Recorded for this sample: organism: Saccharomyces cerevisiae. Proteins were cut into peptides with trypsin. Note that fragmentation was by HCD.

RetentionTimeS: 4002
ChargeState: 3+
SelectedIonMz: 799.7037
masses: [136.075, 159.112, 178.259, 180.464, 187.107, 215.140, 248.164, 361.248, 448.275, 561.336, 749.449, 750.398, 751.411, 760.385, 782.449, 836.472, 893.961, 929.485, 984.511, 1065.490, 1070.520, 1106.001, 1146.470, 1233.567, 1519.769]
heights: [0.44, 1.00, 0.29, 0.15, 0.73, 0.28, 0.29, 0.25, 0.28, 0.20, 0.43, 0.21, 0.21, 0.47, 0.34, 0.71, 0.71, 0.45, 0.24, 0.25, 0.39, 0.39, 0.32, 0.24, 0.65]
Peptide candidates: {"SVTDQDSKDSTYSM(+15.99)SSTLSLTK": "90%"}
PTMs: oxidation on M14
Theoretical neutral mass: 2396.0901 Da
Precursor mass error: -0.3 ppm
Intensity explained: 56%
Bond coverage: 7 of 21
Neutral mass: 2396.089 Da
Peptide ends: one end was not made by the enzyme
Peaks accounted for:
136.075  Imm-Y
159.112  a2
187.107  b2
215.140  int TL
248.164  y2
361.248  y3
448.275  y4
749.449  y7
836.472  y8
1070.520  y10
1106.001  y20(2+)
1146.470  b11-H2O